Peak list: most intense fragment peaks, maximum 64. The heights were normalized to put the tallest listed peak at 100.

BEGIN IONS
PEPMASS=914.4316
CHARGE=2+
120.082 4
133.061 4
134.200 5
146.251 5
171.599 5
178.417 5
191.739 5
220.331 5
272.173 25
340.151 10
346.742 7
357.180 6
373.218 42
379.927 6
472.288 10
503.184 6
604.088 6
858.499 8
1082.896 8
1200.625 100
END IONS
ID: [-17.0265]-QLDC[+57.0215]QPMNC[+57.0215]LLVTPR 90%
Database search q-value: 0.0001 | Protein match: Polymerase delta-interacting protein 3-like (LOC113506096, A0A7E5WV90) | Protein's organism: Trichoplusia ni | Residues the ladder does not order: Q1-D3, C4-Q5, P6-N8, C9-L11, P14-R15
Assignments: y2 = 272.17, b3 = 340.15, y3 = 373.22, y4 = 472.29, y7 = 858.50, y10 = 1200.63

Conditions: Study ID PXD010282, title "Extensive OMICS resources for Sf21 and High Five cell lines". The study covers Spodoptera frugiperda and Trichoplusia ni. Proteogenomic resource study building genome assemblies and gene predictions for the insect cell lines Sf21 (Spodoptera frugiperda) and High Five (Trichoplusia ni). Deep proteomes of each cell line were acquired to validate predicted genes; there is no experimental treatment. The sample: strain: High Five; material: cells; extract: tryptic peptides, high pH reversed-phase prefractionated; method: MaxQuant Andromeda peak list, HCD FTMS. Proteins were digested with trypsin. Fragments with a clear isotope pattern were recalculated as singly charged ions.